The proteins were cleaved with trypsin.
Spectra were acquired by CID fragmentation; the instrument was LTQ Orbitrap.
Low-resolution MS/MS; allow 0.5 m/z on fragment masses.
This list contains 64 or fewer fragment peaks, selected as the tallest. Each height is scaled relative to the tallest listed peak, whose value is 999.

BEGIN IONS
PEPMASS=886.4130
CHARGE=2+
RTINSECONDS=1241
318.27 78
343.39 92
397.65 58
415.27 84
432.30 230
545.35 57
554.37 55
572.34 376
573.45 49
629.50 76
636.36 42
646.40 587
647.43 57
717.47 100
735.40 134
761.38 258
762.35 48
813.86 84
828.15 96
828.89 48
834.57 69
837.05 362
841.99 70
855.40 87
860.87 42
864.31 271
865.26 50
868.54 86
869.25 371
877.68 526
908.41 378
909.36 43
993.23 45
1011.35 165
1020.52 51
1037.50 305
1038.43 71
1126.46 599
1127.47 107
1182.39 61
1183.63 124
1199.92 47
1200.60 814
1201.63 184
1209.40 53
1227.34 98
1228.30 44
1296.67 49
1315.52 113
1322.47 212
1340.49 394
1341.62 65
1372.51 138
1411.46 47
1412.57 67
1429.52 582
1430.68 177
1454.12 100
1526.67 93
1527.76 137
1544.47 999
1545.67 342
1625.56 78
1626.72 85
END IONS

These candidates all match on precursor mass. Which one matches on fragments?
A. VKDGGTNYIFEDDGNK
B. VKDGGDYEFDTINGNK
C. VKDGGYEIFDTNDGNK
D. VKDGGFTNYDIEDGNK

The answer is VKDGGDYEFDTINGNK, option B. How many b and y ions match? 8 for A, 22 for B, 8 for C and 8 for D.

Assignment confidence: very high, 99%
Assignments: 318.27 = y3; 343.39 = b3; 415.27 = y4-NH3; 432.30 = y4; 545.35 = y5; 554.37 = b6-H2O; 572.34 = b6; 573.45 = b6+i; 629.50 = y6-NH3; 646.40 = y6; 647.43 = y6+i; 717.47 = b7-H2O; 735.40 = b7; 761.38 = y7; 762.35 = y7+i; 828.15 = y15-H2O²⁺; 837.05 = y15²⁺; 864.31 = b8; 865.26 = b8+i; 877.68 = prec-H2O²⁺; 908.41 = y8; 909.36 = y8+i; 993.23 = b9-H2O; 1011.35 = b9; 1020.52 = y9-NH3; 1037.50 = y9; 1038.43 = y9+i; 1126.46 = b10; 1127.47 = b10+i; 1182.39 = y10-H2O; 1183.63 = y10-NH3; 1200.60 = y10; 1201.63 = y10+i; 1209.40 = b11-H2O; 1227.34 = b11; 1228.30 = b11+i; 1315.52 = y11; 1322.47 = b12-H2O; 1340.49 = b12; 1341.62 = b12+i; 1372.51 = y12; 1411.46 = y13-H2O; 1412.57 = y13-NH3; 1429.52 = y13; 1430.68 = y13+i; 1526.67 = y14-H2O; 1544.47 = y14; 1625.56 = b15; 1626.72 = b15+i